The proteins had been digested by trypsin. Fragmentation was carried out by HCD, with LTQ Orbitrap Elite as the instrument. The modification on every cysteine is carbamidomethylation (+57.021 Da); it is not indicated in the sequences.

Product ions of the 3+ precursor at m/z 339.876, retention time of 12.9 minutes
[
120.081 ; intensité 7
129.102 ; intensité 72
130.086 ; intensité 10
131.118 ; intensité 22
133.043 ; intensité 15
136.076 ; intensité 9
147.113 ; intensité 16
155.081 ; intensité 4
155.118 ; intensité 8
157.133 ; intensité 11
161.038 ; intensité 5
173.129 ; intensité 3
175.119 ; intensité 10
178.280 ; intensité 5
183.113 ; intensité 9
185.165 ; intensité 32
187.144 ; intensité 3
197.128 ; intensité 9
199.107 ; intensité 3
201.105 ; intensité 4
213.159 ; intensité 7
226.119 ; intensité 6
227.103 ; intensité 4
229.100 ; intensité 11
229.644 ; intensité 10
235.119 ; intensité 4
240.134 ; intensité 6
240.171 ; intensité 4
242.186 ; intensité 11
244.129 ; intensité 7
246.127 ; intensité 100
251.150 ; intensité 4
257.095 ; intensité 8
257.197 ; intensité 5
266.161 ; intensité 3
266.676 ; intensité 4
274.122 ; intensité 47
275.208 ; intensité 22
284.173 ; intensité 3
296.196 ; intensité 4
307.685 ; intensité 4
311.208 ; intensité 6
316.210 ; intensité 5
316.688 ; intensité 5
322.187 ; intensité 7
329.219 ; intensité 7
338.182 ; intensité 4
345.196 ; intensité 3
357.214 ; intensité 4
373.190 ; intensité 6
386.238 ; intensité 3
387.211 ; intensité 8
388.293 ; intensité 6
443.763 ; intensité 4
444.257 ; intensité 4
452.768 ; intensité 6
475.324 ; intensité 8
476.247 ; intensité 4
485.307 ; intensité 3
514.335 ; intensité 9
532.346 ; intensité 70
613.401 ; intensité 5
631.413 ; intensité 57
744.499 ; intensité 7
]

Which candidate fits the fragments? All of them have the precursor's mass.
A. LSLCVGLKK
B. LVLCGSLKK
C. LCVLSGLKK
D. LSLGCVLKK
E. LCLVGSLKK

Chosen: E (LCLVGSLKK). Totals of matched b and y ions: 4 for A, 8 for B, 9 for C, 4 for D and 12 for E.

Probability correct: 99%
Peak annotations: y1-18 (129.102), y1-17 (130.086), C(cam) immonium (133.043), y1 (147.113), internal LV-28 (185.165), internal LV (213.159), internal VGS-18 (226.119), internal LK (242.186), internal VGS (244.129), a2 (246.127), y2-18 (257.197), y5^2 (266.676), b2 (274.122), y2 (275.208), internal SLK-18 (311.208), y6^2 (316.210), internal SLK (329.219), internal LVGS (357.214), internal CLV (373.190), internal GSLK (386.238), b3 (387.211), y3 (388.293), y8-18^2 (443.763), y8-17^2 (444.257), y8^2 (452.768), y4 (475.324), y5-18 (514.335), y5 (532.346), y6-18 (613.401), y6 (631.413), y7 (744.499)